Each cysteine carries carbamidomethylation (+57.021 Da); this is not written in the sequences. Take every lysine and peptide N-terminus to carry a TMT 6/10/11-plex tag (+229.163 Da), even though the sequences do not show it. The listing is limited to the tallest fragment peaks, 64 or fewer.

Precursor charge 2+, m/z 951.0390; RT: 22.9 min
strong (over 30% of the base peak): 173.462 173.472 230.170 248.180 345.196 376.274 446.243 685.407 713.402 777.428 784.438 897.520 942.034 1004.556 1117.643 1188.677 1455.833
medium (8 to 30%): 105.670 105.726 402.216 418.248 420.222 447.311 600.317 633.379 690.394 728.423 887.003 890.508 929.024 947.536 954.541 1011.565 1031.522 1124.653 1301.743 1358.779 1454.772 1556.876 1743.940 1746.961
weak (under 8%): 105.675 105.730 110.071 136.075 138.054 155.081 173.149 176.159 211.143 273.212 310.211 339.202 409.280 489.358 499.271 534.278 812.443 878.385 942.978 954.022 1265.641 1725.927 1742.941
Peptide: DTPGIAIGGLSGGEAK (99%)
Mods: only the fixed ones
Chemical formula: C77[13C]8H143N19[15N]2O27
Monoisotopic mass: 1900.0671 Da
Explained intensity: 72%
Cleavages seen: 14 of 15
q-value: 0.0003
Source protein: Queuine tRNA-ribosyltransferase catalytic subunit 1 (CTHT_0038050, G0S897)
Location: 559-574
Taxon: Chaetomium thermophilum
Identified fragments:
- int PG, 155.081
- intact tag, 230.170
- int PGIA, 339.202
- b1, 345.196
- y1, 376.274
- a2, 418.248
- b2, 446.243
- y2, 447.311
- b4, 600.317
- y4, 633.379
- a5, 685.407
- y5, 690.394
- b5, 713.402
- y14++, 728.423
- y6, 777.428
- b6, 784.438
- y7, 890.508
- b7, 897.520
- prec-H2O++, 942.034
- y8, 947.536
- b8, 954.541
- y9, 1004.556
- b9, 1011.565
- y10, 1117.643
- b10, 1124.653
- y11, 1188.677
- y13, 1358.779
- b14, 1454.772
- y14, 1455.833
- y15, 1556.876

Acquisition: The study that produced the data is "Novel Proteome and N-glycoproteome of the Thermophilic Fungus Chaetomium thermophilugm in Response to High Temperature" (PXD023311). Sample source (organism): Thermochaetoides thermophila. Conditions of this sample: strain: CGMCC 3.17990; material: mycelium; medium: CCM medium; time: 3 days growth; temperature: 30, 50 and 55 °C mixed in one TMT set; fraction: 18. The digesting enzyme was trypsin. Run on Q Exactive Plus, fragmented with HCD.